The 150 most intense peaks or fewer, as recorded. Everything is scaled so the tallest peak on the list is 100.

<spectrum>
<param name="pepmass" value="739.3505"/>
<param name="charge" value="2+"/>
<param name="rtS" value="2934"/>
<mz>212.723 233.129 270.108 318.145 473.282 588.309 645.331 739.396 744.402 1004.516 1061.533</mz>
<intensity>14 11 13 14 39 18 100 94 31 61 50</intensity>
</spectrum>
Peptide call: EGTEGPYVGN(deam)GGAIR, strong, 90%
Theoretical neutral mass: 1476.6845 Da
Mass error: +1.3 ppm
Backbone bonds with an ion: 6 of 14
Order taken from the database: E1-E4, P6-Y7, G11-R15
Ions assigned: 270.108 b3-H2O, 318.145 internal GPY, 473.282 y5, 588.309 y6, 645.331 y7, 744.402 y8, 1004.516 y10, 1061.533 y11

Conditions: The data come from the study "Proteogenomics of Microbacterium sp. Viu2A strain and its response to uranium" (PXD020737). Sample origin: Microbacterium sp. Sample conditions: strain: Viu2A. Protein digestion was performed with trypsin. The experiment used Q Exactive HF as its mass spectrometer.